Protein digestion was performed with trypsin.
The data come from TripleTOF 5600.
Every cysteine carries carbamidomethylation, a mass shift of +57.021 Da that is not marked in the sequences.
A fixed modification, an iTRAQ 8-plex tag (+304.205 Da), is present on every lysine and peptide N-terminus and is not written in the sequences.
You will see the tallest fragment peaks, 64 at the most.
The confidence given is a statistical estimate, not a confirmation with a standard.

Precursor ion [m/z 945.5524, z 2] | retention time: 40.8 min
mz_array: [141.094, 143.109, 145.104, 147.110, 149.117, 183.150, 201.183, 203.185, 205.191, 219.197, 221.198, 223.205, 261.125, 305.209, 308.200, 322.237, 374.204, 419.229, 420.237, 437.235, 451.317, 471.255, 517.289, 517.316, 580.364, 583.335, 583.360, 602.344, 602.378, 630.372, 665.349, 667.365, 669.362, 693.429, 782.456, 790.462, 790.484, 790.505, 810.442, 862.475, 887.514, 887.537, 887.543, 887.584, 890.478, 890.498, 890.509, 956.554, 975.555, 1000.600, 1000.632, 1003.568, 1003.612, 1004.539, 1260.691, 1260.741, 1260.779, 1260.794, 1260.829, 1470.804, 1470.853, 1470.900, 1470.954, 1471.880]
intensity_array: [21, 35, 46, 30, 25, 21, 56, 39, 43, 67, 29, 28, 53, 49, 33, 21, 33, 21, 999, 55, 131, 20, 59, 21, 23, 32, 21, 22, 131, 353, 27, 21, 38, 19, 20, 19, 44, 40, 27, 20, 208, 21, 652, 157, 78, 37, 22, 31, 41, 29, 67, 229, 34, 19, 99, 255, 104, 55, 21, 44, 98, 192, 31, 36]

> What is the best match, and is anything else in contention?
DPIPYLPPLEK [0.99]

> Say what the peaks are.
- 420.237: b1
- 887.543: y5
- 630.372: b3
- 1260.741: y8
- 1003.568: b6
- 1470.900: y10
- 451.317: y1
- 602.378: a3
- 1000.632: y6
- 517.289: b2
- 437.235: int PPLE
- 305.209: whole tag
- 790.505: y4
- 890.498: b5
- 374.204: int IPY
- 580.364: y2
- 471.255: int PIPY